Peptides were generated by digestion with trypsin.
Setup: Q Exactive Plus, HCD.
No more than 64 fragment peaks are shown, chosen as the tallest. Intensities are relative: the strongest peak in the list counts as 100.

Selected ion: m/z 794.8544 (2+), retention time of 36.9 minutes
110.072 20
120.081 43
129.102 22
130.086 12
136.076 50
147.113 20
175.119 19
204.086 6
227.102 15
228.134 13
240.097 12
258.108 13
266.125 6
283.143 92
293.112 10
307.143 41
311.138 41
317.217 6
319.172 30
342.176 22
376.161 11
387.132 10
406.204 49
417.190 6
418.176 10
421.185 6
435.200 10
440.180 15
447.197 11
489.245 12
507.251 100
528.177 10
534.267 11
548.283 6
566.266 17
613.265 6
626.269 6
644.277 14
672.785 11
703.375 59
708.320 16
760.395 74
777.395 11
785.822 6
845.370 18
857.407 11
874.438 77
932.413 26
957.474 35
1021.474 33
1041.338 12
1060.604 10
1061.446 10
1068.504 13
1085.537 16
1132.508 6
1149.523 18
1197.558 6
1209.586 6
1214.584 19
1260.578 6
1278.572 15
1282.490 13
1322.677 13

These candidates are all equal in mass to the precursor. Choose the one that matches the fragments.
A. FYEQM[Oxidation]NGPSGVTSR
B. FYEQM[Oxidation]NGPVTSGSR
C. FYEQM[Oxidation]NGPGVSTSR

It's B: FYEQM[Oxidation]NGPVTSGSR. Counting the matched b and y ions gives 9 for A, 12 for B and 9 for C.

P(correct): 99%
Assignments: y5 (507.251), a2 (283.143), y9 (874.438), y8 (760.395), y7 (703.375), immonium Y (136.076), y4 (406.204), immonium F (120.081), b2 (311.138), y10-CH4SO (957.474), y10 (1021.474), y3 (319.172), y1 (175.119), y11 (1149.523), y11-H2O^2+ (566.266), y11-CH4SO (1085.537), y12 (1278.572), b3 (440.180), int(EQ) (258.108), int(EQ-H2O) (240.097), y5-H2O (489.245), y9-NH3 (857.407), int(YE) (293.112), y11-NH3 (1132.508)